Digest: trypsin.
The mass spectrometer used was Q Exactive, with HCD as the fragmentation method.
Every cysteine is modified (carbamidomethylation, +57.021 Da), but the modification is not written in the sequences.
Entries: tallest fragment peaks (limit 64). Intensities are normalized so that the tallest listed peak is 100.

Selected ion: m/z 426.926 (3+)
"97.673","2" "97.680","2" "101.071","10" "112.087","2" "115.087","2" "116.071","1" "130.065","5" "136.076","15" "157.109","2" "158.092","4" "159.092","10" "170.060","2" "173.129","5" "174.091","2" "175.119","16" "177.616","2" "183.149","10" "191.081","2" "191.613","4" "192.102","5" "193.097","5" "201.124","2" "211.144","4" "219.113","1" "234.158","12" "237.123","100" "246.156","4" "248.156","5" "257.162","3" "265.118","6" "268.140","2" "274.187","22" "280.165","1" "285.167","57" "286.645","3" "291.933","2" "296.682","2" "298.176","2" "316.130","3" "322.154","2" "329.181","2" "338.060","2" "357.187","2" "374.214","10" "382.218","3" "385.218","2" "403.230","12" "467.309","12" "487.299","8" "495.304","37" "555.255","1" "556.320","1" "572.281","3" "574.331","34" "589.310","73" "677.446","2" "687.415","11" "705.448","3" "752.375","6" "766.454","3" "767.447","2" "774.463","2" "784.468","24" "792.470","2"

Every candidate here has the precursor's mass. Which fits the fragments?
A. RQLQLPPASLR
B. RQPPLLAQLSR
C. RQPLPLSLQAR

Option C. b and y ions with a match: 2 for A, 8 for B and 15 for C.

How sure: 99%
Matched peaks: 101.071: Q immonium, 112.087: R-NH3 immonium, 157.109: y1-H2O, 158.092: y1-NH3, 175.119: y1, 191.613: b3(2+), 246.156: y2, 248.156: b4(2+), 268.140: b2-NH3, 280.165: int PLS-H2O, 285.167: b2, 296.682: b5(2+), 298.176: int PLS, 329.181: int SLQ, 357.187: y3-NH3, 374.214: y3, 382.218: b3, 467.309: a4, 487.299: y4, 495.304: b4, 556.320: y5-H2O, 574.331: y5, 677.446: a6, 687.415: y6, 705.448: b6, 766.454: y7-H2O, 767.447: y7-NH3, 774.463: b7-H2O, 784.468: y7, 792.470: b7